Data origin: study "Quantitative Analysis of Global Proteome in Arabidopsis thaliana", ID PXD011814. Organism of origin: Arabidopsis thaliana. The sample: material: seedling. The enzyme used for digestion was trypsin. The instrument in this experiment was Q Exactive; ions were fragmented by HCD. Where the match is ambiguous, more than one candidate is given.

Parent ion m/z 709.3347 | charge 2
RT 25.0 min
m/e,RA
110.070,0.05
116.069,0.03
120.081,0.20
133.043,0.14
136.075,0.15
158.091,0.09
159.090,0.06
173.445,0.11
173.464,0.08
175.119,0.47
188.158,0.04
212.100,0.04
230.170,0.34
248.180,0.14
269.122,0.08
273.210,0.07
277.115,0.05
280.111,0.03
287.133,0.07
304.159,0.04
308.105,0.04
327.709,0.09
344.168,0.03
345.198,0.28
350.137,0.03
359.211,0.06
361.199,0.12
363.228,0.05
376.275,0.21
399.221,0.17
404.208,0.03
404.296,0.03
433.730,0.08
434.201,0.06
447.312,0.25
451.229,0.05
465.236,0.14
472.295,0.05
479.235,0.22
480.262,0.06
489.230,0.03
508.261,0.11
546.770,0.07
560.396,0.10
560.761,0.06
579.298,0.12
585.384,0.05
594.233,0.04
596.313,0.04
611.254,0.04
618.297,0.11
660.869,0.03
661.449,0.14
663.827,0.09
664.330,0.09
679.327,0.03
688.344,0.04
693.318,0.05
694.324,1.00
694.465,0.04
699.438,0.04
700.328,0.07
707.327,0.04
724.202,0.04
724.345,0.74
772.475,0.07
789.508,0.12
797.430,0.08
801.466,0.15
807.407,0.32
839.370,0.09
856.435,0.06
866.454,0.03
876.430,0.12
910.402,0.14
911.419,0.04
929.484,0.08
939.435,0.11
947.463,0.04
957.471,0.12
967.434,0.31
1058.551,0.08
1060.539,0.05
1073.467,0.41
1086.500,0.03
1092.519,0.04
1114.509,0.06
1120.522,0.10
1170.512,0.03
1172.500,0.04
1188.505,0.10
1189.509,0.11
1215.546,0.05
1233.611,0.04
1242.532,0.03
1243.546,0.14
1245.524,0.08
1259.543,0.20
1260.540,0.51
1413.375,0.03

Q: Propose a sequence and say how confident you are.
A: (tmt)-DYADLC(cam)FER (firm)

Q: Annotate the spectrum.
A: y1+ (175.119); y2+ (304.159); y3+ (451.229); y4+ (611.254); y5+ (724.345); y6+ (839.370); y7+ (910.402); y8+ (1073.467); b1+ (345.198); b2+ (508.261); b3+ (579.298); b4+ (694.324); b5+ (807.407); b6+ (967.434); b7+ (1114.509); b8+ (1243.546); y1-NH3+ (158.091); y2-NH3+ (287.133); y3-NH3+ (434.201); y4-NH3+ (594.233); y5-NH3+ (707.327); a2+ (480.262); a8+ (1215.546); parent-H2O++ (700.328); int(C(cam)F-CO) (280.111); int(C(cam)F) (308.105); int(YAD) (350.137); imm. F (120.081); imm. C(cam) (133.043); imm. Y (136.075); tag ion (230.170)

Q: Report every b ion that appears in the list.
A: b1, b2, b3, b4, b5, b6, b7 and b8.

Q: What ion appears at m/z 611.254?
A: m/z 611.254 is identified as y4+, representing the last 4 residues (CFER), charge 1+.